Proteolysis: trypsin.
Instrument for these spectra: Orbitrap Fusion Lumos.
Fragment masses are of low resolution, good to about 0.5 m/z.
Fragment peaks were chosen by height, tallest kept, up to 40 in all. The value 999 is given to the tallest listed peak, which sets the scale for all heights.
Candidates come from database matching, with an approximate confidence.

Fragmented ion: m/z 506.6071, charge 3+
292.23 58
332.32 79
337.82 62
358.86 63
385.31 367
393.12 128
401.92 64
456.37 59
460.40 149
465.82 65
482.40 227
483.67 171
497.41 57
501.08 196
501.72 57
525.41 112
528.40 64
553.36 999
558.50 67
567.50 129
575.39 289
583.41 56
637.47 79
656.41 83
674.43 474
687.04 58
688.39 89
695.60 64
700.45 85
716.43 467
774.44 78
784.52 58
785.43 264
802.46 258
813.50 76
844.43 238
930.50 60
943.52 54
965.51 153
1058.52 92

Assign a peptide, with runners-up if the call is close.
RLDPAYQVDKGQK
How sure: 99%

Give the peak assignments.
553.36 b5; 674.43 y6; 716.43 b6; 385.31 b3; 575.39 y5; 785.43 y7-NH3; 802.46 y7; 844.43 b7; 482.40 b4; 483.67 y8++; 965.51 y8; 460.40 y4; 567.50 y10++; 525.41 a5; 1058.52 b9; 688.39 a6; 656.41 y6-H2O; 332.32 y3; 401.92 y7++; 358.86 b6++; 337.82 y6++; 784.52 y7-H2O; 943.52 b8

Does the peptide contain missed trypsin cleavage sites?
2 (after R1 and K10).

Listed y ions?
y3, y4, y5, y6, y7, y8 and y10.